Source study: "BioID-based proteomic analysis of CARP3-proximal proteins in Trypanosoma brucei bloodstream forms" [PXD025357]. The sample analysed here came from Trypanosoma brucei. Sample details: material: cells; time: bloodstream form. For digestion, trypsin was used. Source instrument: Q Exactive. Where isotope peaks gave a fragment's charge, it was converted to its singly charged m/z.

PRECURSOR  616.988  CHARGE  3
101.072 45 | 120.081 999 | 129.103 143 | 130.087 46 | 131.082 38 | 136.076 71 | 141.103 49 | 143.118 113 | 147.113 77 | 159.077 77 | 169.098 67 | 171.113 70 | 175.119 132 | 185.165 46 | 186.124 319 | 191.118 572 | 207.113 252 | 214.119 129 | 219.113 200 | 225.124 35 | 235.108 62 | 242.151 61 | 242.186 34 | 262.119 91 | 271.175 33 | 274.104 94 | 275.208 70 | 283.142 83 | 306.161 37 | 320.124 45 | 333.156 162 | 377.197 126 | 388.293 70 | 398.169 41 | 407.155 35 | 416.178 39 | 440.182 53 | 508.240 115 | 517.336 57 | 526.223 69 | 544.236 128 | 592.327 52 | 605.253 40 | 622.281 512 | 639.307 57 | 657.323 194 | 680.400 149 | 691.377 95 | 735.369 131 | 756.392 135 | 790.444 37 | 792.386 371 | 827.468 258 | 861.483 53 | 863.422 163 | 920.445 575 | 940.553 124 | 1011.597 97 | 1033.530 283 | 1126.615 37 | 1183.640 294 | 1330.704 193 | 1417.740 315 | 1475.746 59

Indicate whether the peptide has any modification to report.
No, none.

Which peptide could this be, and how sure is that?
AFNVSFGDALFYELKK (prob. 0.99)

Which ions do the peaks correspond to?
{"120.08": "F immonium", "129.10": "y1-H2O", "130.09": "y1-NH3", "136.08": "Y immonium", "147.11": "y1", "186.12": "internal NV-CO", "191.12": "a2", "207.11": "internal SF-CO", "214.12": "internal NV", "219.11": "b2", "235.11": "internal SF", "242.19": "internal LK", "262.12": "internal FN", "275.21": "y2", "320.12": "internal FGD", "333.16": "b3", "388.29": "y3", "407.16": "internal SFGD", "440.18": "internal FYE", "517.34": "y4", "592.33": "y10++", "680.40": "y5", "827.47": "y6", "940.55": "y7", "1011.60": "y8", "1126.62": "y9", "1183.64": "y10", "1330.70": "y11", "1417.74": "y12"}

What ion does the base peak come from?
m/z 120.081 represents F immonium, namely the immonium ion of phenylalanine.

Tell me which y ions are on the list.
y1, y2, y3, y4, y5, y6, y7, y8, y9, y10, y11 and y12.

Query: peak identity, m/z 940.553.
That peak, m/z 940.553, is y7: the last 7 residues (LFYELKK), charge 1+.